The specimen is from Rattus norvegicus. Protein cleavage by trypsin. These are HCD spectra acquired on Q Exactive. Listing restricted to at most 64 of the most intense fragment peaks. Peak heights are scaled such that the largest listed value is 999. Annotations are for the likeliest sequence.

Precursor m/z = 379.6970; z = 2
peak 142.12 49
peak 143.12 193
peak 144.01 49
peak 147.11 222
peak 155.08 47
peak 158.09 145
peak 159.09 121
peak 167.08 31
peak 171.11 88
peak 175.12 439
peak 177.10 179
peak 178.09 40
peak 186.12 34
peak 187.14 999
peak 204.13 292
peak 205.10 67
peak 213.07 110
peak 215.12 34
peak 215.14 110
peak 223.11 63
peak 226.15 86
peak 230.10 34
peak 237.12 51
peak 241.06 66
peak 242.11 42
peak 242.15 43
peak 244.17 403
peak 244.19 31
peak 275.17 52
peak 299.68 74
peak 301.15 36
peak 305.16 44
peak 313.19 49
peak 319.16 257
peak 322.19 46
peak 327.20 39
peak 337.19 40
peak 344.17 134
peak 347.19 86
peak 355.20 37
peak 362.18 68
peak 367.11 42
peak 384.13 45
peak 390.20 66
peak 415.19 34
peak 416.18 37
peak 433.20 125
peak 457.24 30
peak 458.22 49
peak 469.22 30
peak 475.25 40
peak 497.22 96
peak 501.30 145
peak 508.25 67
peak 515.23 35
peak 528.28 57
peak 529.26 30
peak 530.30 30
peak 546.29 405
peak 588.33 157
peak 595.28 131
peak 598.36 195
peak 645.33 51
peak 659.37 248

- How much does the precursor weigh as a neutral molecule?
  With 1.00728 as the proton mass, (m/z − 1.00728) × 2 = 757.379 Da.

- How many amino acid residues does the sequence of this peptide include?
  Its length is 7 residues.

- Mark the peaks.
  147.11 -> y1, 244.17 -> y2, 501.30 -> y5, 598.36 -> y6, 299.68 -> y6++, 515.23 -> b5, 226.15 -> y2-H2O, 242.15 -> y5-H2O++, 384.13 -> b4-H2O, 497.22 -> b5-H2O, 230.10 -> a2

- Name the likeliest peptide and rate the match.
  C[Carbamidomethyl]PGSLPK
P(correct): 98%

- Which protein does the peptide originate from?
  Homogentisate 1,2-dioxygenase (Hgd, A6IR88), residues 21 to 27; the same sequence is also encoded elsewhere (other genes: 1).

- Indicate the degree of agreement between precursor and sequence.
  The mass error is +0.2 ppm, as the calculated m/z is 379.6969.